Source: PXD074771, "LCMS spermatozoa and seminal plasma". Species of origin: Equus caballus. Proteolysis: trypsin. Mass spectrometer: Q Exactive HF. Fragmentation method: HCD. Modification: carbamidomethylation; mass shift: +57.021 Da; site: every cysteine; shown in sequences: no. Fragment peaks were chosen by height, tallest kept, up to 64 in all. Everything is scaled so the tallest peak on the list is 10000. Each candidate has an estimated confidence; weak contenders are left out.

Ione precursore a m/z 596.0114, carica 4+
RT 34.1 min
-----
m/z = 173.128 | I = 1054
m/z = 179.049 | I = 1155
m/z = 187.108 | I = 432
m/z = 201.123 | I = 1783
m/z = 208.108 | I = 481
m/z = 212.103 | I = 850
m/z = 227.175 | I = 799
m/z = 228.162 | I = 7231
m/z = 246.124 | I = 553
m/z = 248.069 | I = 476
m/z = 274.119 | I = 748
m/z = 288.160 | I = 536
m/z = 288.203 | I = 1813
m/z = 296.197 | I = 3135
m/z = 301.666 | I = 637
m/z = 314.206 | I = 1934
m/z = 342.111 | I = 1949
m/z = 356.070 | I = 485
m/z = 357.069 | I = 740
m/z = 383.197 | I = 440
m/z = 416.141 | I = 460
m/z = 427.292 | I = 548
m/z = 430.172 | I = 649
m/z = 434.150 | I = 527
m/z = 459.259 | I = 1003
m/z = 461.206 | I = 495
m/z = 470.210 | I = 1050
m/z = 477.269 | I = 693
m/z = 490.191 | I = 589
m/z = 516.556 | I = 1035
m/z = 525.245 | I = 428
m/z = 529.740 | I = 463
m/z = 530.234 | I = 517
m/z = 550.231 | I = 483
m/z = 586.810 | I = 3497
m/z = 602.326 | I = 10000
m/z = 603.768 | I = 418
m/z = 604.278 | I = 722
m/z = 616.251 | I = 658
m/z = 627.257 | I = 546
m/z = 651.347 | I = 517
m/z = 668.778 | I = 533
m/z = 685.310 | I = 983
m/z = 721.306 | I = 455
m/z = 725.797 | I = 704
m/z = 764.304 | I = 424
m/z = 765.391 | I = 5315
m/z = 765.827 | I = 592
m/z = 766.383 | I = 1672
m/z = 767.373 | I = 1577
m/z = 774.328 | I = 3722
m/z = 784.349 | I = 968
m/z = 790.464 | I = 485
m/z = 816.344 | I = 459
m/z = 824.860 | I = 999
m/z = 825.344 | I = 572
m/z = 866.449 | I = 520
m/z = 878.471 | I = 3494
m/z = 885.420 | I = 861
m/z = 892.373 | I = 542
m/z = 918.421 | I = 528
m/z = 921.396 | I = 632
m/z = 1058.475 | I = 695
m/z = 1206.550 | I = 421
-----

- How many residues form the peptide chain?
  A total of 19 residues.

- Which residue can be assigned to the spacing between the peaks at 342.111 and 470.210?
  The two peaks differ by 128.099; this matches lysine (K), residue mass 128.095.

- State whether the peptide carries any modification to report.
  No, there is none to report.

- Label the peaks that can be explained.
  {"a2": 173.128, "y1": 179.049, "b2": 201.123, "y2": 342.111, "int(SWC-18)": 416.141, "int(SWC)": 434.150, "y7^2+": 461.206, "y3": 470.210, "int(PNYD)": 490.191, "y12^3+": 516.556, "y8^2+": 529.740, "y13^3+": 550.231, "b5-18": 616.251, "int(PNYDH)": 627.257, "y10^2+": 668.778, "y11^2+": 725.797, "y12-17^2+": 765.827, "y12^2+": 774.328, "y6": 784.349, "y13-17^2+": 816.344, "y13^2+": 824.860, "y7": 921.396, "y8": 1058.475}

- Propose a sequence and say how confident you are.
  {"ISWCSVTPNYDHHGAWKYC": 0.99}
Probably co-isolated: LSILYPATTGR (2+, m/z 596.34): b3 314.206, b4 427.292, y6 602.326, y7 765.391, y8 878.471